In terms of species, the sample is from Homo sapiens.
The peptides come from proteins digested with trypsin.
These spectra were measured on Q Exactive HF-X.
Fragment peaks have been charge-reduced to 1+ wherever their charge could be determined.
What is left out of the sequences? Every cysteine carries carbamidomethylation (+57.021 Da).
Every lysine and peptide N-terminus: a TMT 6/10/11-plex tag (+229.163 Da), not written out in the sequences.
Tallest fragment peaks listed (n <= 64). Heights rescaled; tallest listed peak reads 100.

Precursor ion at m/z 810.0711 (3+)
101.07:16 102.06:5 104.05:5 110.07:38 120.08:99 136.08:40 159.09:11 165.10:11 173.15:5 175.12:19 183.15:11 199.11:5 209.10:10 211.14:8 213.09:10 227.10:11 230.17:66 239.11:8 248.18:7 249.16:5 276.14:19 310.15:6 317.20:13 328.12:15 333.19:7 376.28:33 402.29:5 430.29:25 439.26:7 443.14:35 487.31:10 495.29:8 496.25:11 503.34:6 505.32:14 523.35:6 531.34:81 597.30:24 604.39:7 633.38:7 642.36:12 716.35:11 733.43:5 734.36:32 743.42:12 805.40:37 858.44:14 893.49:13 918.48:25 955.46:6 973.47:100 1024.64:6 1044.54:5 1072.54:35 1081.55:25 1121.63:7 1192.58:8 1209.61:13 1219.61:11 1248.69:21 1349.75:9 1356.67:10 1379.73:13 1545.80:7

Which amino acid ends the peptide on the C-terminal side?
Arginine, written R.

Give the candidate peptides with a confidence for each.
SLTPDDDVFQYLAHTYASR [0.99]

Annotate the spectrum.
101.07 Q immonium, 110.07 H immonium, 120.08 F immonium, 136.08 Y immonium, 175.12 y1, 199.11 internal TP, 209.10 internal AH, 213.09 internal PD, 230.17 intact tag, 239.11 internal HT, 276.14 internal FQ, 310.15 internal AHT, 317.20 b1, 328.12 internal PDD, 333.19 y3, 402.29 a2, 430.29 b2, 443.14 internal PDDD, 496.25 y4, 503.34 a3, 531.34 b3, 597.30 y5, 716.35 y6-H2O, 734.36 y6, 743.42 b5, 805.40 y7, 858.44 b6, 918.48 y8, 955.46 b7-H2O, 973.47 b7, 1044.54 a8, 1072.54 b8, 1081.55 y9, 1192.58 y10-NH3, 1209.61 y10, 1219.61 b9, 1356.67 y11

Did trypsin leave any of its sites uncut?
None present.

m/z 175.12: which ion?
Identity of m/z 175.12: y1 - the last residue (R), charge 1+.

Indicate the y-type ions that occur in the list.
y1, y3, y4, y5, y6, y7, y8, y9, y10 and y11.